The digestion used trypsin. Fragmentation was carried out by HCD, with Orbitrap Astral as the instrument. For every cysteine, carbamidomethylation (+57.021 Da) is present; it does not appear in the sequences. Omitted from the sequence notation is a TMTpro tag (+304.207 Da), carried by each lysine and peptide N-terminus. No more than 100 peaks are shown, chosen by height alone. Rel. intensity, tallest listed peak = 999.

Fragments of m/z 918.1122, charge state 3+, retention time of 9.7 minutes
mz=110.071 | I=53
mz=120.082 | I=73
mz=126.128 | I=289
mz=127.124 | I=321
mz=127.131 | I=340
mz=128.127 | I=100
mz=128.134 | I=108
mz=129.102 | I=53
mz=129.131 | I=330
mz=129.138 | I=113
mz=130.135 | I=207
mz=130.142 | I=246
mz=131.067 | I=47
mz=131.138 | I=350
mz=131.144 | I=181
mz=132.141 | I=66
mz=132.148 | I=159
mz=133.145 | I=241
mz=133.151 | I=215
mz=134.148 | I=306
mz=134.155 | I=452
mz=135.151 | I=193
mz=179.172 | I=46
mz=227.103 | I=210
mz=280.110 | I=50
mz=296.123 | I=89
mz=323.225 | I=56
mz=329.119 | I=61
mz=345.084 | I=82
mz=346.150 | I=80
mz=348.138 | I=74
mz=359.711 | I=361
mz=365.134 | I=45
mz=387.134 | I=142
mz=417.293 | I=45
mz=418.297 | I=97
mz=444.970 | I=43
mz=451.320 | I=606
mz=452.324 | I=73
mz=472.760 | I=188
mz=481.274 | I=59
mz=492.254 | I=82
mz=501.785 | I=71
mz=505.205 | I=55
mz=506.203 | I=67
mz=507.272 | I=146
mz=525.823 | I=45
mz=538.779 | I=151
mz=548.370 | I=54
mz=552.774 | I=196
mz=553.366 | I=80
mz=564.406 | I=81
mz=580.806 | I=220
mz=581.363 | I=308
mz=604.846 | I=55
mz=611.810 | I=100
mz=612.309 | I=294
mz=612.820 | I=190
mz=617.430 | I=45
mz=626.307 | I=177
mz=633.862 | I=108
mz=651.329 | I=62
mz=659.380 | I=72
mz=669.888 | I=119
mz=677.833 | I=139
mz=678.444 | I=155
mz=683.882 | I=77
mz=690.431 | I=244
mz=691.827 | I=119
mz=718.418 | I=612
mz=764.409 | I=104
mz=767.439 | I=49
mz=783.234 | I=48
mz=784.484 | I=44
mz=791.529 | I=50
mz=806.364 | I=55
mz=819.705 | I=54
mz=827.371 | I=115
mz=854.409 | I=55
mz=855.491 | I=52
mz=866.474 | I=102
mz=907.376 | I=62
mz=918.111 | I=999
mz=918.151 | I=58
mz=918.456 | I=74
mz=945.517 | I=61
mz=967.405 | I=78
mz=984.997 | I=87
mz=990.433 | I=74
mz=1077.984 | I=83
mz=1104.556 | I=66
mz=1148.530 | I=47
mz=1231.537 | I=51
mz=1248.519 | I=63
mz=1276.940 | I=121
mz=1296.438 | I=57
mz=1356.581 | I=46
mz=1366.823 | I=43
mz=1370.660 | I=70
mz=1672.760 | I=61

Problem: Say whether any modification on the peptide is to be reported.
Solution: No, none to report.

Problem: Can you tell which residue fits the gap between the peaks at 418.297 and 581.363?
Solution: The residue mass of tyrosine (Y) is 163.063, which matches the gap of 163.066.

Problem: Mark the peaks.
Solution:
immonium H 110.071
immonium F 120.082
reporter 126.128
reporter 127.124
reporter 127.131
reporter 128.127
reporter 128.134
reporter 129.131
reporter 129.138
reporter 130.135
reporter 130.142
reporter 131.138
reporter 131.144
reporter 132.141
reporter 132.148
reporter 133.145
reporter 133.151
reporter 134.148
reporter 134.155
reporter 135.151
internal PE 227.103
b3^2+ 359.711
internal PEC 387.134
b1 418.297
y1 451.320
y1 isotope 452.324
b5^2+ 472.760
b6^2+ 552.774
a2 553.366
y2 564.406
b2 581.363
b7^2+ 626.307
y3 678.444
a3 690.431
b8^2+ 691.827
b3 718.418
y4 791.529
b10-H2O^2+ 806.364
prec^3+ 918.111
y15-NH3^2+ 1077.984
b6 1104.556
y9 1370.660

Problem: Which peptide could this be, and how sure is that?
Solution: LYHPECFMCSDCGLNLK
Match probability: 99%
Also possible: nothing close

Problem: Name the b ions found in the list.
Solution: b1, b2, b3, b5, b6, b7 and b8.

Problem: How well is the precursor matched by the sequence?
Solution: Calculated m/z 918.1119 implies an error of +0.3 ppm.

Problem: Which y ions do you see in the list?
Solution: y1, y2, y3, y4 and y9.

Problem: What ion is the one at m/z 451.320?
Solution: m/z 451.320: y1, the last residue (K), charge 1+.